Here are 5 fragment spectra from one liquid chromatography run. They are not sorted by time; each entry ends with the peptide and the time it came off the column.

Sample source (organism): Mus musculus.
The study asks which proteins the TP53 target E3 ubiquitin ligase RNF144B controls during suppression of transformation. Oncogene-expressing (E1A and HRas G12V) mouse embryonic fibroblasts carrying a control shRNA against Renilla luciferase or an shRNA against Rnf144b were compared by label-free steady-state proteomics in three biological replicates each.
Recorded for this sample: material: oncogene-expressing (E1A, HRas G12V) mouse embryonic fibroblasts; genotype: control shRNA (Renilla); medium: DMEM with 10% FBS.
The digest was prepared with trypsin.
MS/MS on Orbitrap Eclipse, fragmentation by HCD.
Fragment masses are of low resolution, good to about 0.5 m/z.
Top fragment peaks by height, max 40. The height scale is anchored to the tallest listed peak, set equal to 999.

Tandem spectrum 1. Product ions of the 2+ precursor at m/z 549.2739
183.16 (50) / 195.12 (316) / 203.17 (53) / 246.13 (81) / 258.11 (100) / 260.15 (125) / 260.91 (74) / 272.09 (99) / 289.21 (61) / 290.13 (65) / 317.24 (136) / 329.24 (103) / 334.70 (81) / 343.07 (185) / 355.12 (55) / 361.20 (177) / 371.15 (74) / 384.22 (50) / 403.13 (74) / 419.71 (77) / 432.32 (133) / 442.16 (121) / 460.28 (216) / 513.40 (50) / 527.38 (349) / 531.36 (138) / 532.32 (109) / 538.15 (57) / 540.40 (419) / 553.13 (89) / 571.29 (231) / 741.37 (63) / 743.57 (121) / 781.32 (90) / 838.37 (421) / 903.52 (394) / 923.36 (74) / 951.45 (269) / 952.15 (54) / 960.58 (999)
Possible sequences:
1. HGC[Carbamidomethyl]SEPLGLK	0.99
Interpreted peaks: 195.12: b2; 260.15: y2; 317.24: y3; 334.70: b6++; 355.12: b3; 419.71: b8++; 442.16: b4; 527.38: y5; 540.40: precursor-H2O++; 553.13: b5-H2O; 571.29: b5; 743.57: y7; 781.32: b7; 838.37: b8; 903.52: y8; 923.36: a9; 951.45: b9; 960.58: y9
tR = 18.7 min

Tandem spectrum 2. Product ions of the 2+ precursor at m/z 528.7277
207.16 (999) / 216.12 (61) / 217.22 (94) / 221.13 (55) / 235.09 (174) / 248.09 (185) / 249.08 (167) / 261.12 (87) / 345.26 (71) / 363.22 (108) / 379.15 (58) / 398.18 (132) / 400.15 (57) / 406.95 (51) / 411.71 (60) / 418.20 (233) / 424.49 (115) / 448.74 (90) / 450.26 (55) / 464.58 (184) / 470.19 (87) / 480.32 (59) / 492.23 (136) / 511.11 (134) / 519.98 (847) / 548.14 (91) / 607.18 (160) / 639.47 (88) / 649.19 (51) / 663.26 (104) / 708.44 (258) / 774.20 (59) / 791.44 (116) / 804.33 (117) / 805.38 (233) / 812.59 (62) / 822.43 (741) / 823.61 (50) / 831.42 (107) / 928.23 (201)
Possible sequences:
1. SFNTDEDTK	0.99
Interpreted peaks: 207.16: a2; 217.22: b2-H2O; 235.09: b2; 248.09: y2; 345.26: y3-H2O; 363.22: y3; 411.71: y7++; 450.26: b4; 492.23: y4; 519.98: precursor-H2O++; 548.14: b5-NH3; 607.18: y5; 708.44: y6; 804.33: y7-H2O; 805.38: y7-NH3; 822.43: y7; 823.61: y7 isotope
tR = 14.7 min

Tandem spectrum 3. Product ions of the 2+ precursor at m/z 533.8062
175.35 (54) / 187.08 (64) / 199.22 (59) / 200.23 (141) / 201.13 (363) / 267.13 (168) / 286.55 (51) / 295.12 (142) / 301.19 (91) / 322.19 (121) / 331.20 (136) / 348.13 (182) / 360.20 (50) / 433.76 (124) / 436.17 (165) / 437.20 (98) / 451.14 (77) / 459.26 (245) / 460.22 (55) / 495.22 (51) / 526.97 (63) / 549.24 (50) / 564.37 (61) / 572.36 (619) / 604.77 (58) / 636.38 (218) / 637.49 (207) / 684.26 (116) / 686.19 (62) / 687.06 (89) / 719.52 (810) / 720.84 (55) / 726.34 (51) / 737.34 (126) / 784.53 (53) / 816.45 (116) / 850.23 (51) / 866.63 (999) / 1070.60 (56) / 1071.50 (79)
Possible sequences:
1. SLFFLQGVR	0.99
Interpreted peaks: 201.13: b2; 331.20: y3; 348.13: b3; 360.20: y6++; 433.76: y7++; 459.26: y4; 460.22: y4 isotope; 495.22: b4; 572.36: y5; 719.52: y6; 866.63: y7
tR = 81.8 min

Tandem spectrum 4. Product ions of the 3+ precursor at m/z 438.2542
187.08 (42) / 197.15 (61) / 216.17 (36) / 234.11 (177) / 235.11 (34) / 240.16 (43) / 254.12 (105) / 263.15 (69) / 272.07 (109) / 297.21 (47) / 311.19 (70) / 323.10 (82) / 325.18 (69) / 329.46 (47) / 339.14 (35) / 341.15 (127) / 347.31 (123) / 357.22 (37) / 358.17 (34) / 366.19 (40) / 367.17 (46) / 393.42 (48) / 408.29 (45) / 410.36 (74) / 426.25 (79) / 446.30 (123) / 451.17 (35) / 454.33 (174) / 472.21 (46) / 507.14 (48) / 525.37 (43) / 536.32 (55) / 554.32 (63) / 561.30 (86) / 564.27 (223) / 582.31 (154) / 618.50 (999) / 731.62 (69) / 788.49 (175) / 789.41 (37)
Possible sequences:
1. PVGSLAGIGDVLSK	0.99
Interpreted peaks: 197.15: b2; 216.17: y2-H2O; 234.11: y2; 254.12: b3; 323.10: b4-H2O; 341.15: b4; 347.31: y3; 366.19: y7++; 446.30: y4; 454.33: b5; 525.37: b6; 561.30: y5; 564.27: b7-H2O; 582.31: b7; 618.50: y6; 788.49: y8; 789.41: y8 isotope
tR = 74.3 min

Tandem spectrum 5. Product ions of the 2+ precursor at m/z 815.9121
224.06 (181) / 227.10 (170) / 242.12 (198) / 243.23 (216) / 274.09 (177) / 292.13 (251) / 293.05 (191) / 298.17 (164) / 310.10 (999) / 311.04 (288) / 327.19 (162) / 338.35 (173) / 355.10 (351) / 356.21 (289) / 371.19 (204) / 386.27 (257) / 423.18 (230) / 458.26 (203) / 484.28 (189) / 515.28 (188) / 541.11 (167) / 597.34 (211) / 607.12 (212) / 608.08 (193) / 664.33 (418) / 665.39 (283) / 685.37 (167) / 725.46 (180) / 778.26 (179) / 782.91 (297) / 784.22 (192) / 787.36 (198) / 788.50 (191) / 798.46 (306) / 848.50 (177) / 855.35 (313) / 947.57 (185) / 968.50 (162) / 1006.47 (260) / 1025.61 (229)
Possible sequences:
1. ELLQLADALGPSIC[Carbamidomethyl]M	0.99
Interpreted peaks: 243.23: b2; 292.13: y2-H2O; 310.10: y2; 356.21: b3; 423.18: y3; 484.28: b4; 597.34: b5; 607.12: y5; 664.33: y6; 848.50: y8; 1006.47: b10-H2O
tR = 97.3 min